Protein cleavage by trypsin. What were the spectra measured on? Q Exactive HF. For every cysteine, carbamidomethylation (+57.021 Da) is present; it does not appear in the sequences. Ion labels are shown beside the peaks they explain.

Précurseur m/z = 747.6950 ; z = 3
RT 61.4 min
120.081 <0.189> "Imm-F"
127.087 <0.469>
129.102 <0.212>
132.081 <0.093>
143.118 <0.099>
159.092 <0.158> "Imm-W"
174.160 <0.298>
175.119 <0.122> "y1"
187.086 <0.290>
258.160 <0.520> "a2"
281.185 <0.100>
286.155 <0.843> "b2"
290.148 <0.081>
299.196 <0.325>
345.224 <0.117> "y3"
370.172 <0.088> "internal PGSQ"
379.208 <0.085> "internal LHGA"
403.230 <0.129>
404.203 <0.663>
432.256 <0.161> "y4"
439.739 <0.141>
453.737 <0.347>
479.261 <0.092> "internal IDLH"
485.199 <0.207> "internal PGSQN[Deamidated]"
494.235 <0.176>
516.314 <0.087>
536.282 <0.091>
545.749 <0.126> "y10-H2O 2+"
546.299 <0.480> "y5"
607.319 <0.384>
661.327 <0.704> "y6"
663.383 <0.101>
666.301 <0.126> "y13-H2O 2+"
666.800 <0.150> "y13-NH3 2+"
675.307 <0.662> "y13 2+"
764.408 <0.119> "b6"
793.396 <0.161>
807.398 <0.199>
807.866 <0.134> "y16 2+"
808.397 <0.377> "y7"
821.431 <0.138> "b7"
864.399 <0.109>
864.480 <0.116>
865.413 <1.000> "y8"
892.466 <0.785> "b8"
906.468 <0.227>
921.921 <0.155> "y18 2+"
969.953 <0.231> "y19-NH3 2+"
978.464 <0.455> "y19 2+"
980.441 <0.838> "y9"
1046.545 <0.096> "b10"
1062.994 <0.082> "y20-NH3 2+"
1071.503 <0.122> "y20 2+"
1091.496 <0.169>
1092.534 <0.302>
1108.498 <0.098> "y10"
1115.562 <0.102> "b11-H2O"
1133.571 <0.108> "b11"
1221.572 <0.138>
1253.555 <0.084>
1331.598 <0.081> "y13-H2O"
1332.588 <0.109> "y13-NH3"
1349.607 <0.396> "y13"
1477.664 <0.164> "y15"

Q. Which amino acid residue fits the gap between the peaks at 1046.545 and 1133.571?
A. The observed gap, 87.026, agrees with the residue mass of serine (S), 87.032.

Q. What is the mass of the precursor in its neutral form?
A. 2240.063 Da, the result of (m/z minus 1.00728) times 3.

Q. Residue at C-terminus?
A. R = arginine.

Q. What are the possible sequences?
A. VWIDLHGAPGSQN[Deamidated]GFDNSGLR
Reliability: 99%
Other possibilities: none

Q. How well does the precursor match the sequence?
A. The theoretical m/z is 747.6943, which gives an error of +0.9 ppm.

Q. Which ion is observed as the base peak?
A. The ion y8 gives the peak at m/z 865.413; it corresponds to the last 8 residues (GFDNSGLR), charge 1+.

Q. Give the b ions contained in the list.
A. b2, b6, b7, b8, b10 and b11.